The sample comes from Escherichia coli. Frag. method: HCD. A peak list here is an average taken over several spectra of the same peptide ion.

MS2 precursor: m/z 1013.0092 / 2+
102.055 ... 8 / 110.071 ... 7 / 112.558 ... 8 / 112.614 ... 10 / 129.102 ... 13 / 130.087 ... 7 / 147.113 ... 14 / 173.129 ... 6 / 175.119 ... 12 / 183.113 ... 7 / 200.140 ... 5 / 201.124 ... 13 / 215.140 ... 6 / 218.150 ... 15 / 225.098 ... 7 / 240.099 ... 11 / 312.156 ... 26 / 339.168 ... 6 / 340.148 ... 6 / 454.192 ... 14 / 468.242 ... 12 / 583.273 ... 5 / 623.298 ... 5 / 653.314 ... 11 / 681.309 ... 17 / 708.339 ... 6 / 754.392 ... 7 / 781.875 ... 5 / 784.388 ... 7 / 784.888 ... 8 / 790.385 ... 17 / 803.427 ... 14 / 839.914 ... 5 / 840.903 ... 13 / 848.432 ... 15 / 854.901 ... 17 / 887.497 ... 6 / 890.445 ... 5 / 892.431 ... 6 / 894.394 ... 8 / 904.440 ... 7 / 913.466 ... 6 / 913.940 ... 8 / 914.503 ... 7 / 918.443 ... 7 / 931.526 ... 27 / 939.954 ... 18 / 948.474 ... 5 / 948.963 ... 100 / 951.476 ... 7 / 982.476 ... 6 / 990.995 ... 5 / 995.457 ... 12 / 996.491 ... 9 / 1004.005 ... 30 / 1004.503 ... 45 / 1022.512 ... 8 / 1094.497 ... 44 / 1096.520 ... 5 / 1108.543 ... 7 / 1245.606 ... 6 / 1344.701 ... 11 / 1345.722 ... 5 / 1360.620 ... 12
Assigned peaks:
* 147.11 = y1
* 218.15 = y2
* 931.53 = y8
* 1344.70 = y12
* 201.12 = b2
* 681.31 = b6
* 1094.50 = b10
* 790.39 = b14^2
* 854.90 = b15^2
* 904.44 = b16^2
* 939.95 = b17^2
* 129.10 = y1-H2O
* 130.09 = y1-NH3
* 200.14 = y2-H2O
* 914.50 = y8-NH3
* 183.11 = b2-H2O
* 781.88 = b14-NH3^2
* 173.13 = a2
* 653.31 = a6
* 1004.01 = parent-H2O^2
* 1004.50 = parent-NH3^2
* 102.06 = Imm-E
* 1345.72 = y12 13C
Putative peptide: ISELSEGQIDTLRDEVAK plus a sodium ion in place of a proton (+21.982 Da), site not determined (90%)
From protein: Small ribosomal subunit protein uS13 (rpsM, P0A7S9)